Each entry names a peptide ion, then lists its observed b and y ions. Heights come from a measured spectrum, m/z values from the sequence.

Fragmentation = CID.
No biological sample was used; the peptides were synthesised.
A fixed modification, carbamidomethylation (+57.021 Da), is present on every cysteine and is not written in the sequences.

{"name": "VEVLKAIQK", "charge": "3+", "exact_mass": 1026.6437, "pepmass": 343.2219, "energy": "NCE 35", "mz_values": [400.274, 464.795, 229.118, 350.739, 230.150, 459.293, 587.388, 328.187, 147.113, 294.197, 388.255, 441.271, 275.171, 285.186], "intensity_values": [999, 679, 190, 70, 60, 50, 40, 30, 20, 20, 20, 20, 10, 10], "assignment": ["y7^2+", "y8^2+", "b2", "y6^2+", "y4^2+", "y4", "y5", "b3", "y1", "y5^2+", "y3", "b4", "y2", "b5^2+"]}

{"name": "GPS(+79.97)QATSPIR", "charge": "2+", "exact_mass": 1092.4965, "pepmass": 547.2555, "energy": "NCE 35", "mz_values": [573.336, 472.288, 385.256, 644.373, 518.745, 521.176, 175.119, 622.223, 772.431, 386.719, 450.138, 709.255, 919.392, 288.203, 322.080, 939.430, 322.690, 470.218, 155.081, 287.171], "intensity_values": [999, 899, 809, 689, 440, 330, 250, 230, 220, 210, 180, 130, 120, 100, 90, 50, 40, 30, 20, 20], "assignment": ["y5", "y4", "y3", "y6", "y9^2+", "b5", "y1", "b6", "y7", "y7^2+", "b4", "b7", "b9", "y2", "b3", "y8", "y6^2+", "y8^2+", "b2", "y5^2+"]}

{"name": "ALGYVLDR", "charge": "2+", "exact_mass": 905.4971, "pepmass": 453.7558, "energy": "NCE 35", "mz_values": [722.383, 502.298, 403.230, 185.128, 405.213, 504.282, 665.362, 290.146, 418.237, 242.150, 617.366, 361.695, 175.119, 732.393], "intensity_values": [999, 370, 230, 220, 150, 150, 80, 60, 60, 50, 50, 30, 20, 20], "assignment": ["y6", "y4", "y3", "b2", "b4", "b5", "y5", "y2", "y7^2+", "b3", "b6", "y6^2+", "y1", "b7"]}

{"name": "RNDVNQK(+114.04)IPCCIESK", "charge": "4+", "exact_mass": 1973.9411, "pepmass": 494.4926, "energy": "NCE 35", "mz_values": [447.196, 485.247, 541.789, 476.271, 624.807, 688.837, 745.858, 386.178, 416.874, 243.127, 503.738, 590.315, 893.386, 636.302, 364.178, 459.560, 599.290, 300.148, 363.187, 727.348, 581.275, 234.145, 323.834, 361.528, 398.670, 530.597, 393.879, 610.286, 750.346, 271.151, 318.655, 568.940, 670.330, 796.333, 500.566, 538.261, 606.954], "intensity_values": [999, 639, 450, 360, 240, 180, 180, 170, 160, 140, 140, 120, 110, 100, 80, 70, 70, 60, 60, 60, 50, 40, 40, 40, 40, 40, 30, 30, 30, 20, 20, 20, 20, 20, 10, 10, 10], "assignment": ["y7^2+", "b4", "b8^2+", "y4", "y9^2+", "y10^2+", "y11^2+", "b3", "y9^3+", "b4^2+", "y8^2+", "b9^2+", "y7", "y5", "b6^2+", "y10^3+", "b5", "b5^2+", "y3", "b6", "b13^3+", "y2", "b7^3+", "b8^3+", "y6^2+", "y12^3+", "b9^3+", "b14^3+", "b11^2+", "b2", "y5^2+", "y13^3+", "b10^2+", "y6", "b11^3+", "b12^3+", "y14^3+"]}

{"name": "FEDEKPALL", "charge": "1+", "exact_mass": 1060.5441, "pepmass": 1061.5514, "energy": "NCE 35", "mz_values": [930.457, 521.188, 649.283, 670.413, 817.373, 392.145, 541.371, 413.276, 785.440, 746.336], "intensity_values": [999, 410, 230, 190, 150, 100, 100, 80, 80, 40], "assignment": ["b8", "b4", "b5", "y6", "b7", "b3", "y5", "y4", "y7", "b6"]}

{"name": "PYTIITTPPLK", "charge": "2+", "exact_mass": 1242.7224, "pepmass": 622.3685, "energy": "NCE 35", "mz_values": [454.302, 769.482, 983.614, 656.398, 588.339, 882.566, 555.350, 984.540, 362.171, 475.255, 261.123, 790.435, 1097.624, 689.387, 260.197, 1146.677, 357.250], "intensity_values": [999, 807, 788, 730, 365, 327, 307, 307, 288, 230, 211, 173, 154, 135, 77, 58, 19], "assignment": ["y4", "y7", "y9", "y6", "b5", "y8", "y5", "b9", "b3", "b4", "b2", "b7", "b10", "b6", "y2", "y10", "y3"]}

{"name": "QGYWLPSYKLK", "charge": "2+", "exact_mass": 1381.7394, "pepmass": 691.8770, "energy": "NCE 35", "mz_values": [735.440, 517.805, 627.848, 848.524, 648.314, 1034.603, 599.337, 349.151, 535.230, 562.282, 618.824, 638.387, 1197.667, 1236.641], "intensity_values": [999, 346, 269, 269, 230, 230, 154, 115, 77, 77, 77, 77, 38, 38], "assignment": ["y6", "y8^2+", "y10^2+", "y7", "b5", "y8", "y9^2+", "b3", "b4", "b9^2+", "b10^2+", "y5", "y9", "b10"]}

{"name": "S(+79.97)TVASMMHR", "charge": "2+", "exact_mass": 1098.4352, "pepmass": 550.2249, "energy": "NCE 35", "mz_values": [732.328, 661.291, 368.122, 466.726, 443.218, 416.202, 574.259, 312.178, 925.331, 439.159, 175.119, 366.668, 526.191, 831.396, 463.169, 269.053, 331.149, 788.272], "intensity_values": [999, 749, 509, 420, 390, 370, 290, 210, 130, 110, 90, 90, 90, 70, 50, 30, 20, 10], "assignment": ["y6", "y5", "b3", "y8^2+", "y3", "y7^2+", "y4", "y2", "b8", "b4", "y1", "y6^2+", "b5", "y7", "b8^2+", "b2", "y5^2+", "b7"]}

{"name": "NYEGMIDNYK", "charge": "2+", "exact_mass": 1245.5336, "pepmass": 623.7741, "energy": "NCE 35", "mz_values": [969.435, 840.392, 278.114, 595.218, 539.246, 652.330, 407.156, 937.372, 783.371, 566.753, 708.302, 424.219, 464.178, 823.329, 310.176, 420.700, 1100.435, 392.189, 485.221], "intensity_values": [999, 930, 379, 356, 344, 322, 310, 218, 207, 195, 138, 126, 57, 46, 34, 34, 34, 23, 23], "assignment": ["y8", "y7", "b2", "b5", "y4", "y5", "b3", "b8", "y6", "y9^2+", "b6", "y3", "b4", "b7", "y2", "y7^2+", "b9", "y6^2+", "y8^2+"]}

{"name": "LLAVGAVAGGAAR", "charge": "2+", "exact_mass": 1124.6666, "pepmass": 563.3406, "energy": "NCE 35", "mz_values": [729.400, 431.236, 695.445, 502.273, 601.342, 899.506, 624.408, 525.340, 298.213, 672.379, 828.469, 752.466, 397.281, 450.257, 374.215, 227.175, 454.302, 506.799, 880.525, 246.156, 317.193, 809.488, 951.562, 414.738, 175.119, 301.174, 365.204, 1012.590], "intensity_values": [999, 899, 649, 639, 410, 390, 380, 340, 270, 260, 260, 250, 230, 230, 220, 200, 110, 110, 110, 80, 70, 70, 60, 50, 40, 20, 20, 10], "assignment": ["y9", "y5", "b8", "y6", "y7", "y11", "b7", "b6", "b3", "y8", "y10", "b9", "b4", "y11^2+", "y4", "b2", "b5", "y12^2+", "b11", "y2", "y3", "b10", "b12", "y10^2+", "y1", "y7^2+", "y9^2+", "y12"]}

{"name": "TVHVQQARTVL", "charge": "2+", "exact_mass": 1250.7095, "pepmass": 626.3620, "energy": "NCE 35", "mz_values": [526.304, 560.815, 511.281, 815.473, 914.542, 460.757, 559.356, 687.415, 338.182, 488.319, 437.251, 565.309, 764.405, 693.368, 1051.601, 575.838, 920.506, 201.123, 382.706, 1021.554, 344.211, 1120.622], "intensity_values": [999, 789, 380, 260, 180, 150, 110, 110, 100, 90, 80, 60, 60, 50, 50, 40, 40, 20, 20, 20, 10, 10], "assignment": ["y9^2+", "b10^2+", "b9^2+", "y7", "y8", "b8^2+", "y5", "y6", "b3", "y4", "b4", "b5", "b7", "b6", "y9", "y10^2+", "b8", "b2", "b7^2+", "b9", "y6^2+", "b10"]}

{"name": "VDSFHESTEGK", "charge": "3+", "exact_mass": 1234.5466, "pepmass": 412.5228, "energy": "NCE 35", "mz_values": [511.233, 568.746, 215.103, 204.134, 394.183, 467.717, 521.257, 516.717, 650.299, 358.156, 293.635, 302.135, 333.177, 434.225], "intensity_values": [999, 949, 210, 90, 70, 70, 60, 40, 40, 30, 20, 10, 10, 10], "assignment": ["y9^2+", "y10^2+", "b2", "y2", "y7^2+", "y8^2+", "y5", "b9^2+", "y6", "b6^2+", "b5^2+", "b3", "y3", "y4"]}

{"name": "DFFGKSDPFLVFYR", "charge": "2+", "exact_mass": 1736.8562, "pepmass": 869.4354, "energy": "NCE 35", "mz_values": [941.524, 797.346, 485.251, 1056.551, 584.319, 1253.620, 1143.583, 697.403, 1154.552, 682.320, 338.182, 595.287, 844.472, 1041.468, 1400.688, 1563.752, 577.779, 700.848, 811.922], "intensity_values": [999, 470, 150, 100, 90, 90, 80, 40, 40, 30, 20, 20, 20, 20, 20, 20, 10, 10, 10], "assignment": ["y7", "b7", "y3", "y8", "y4", "b11", "y9", "y5", "b10", "b6", "y2", "b5", "y6", "b9", "b12", "b13", "b10^2+", "b12^2+", "y13^2+"]}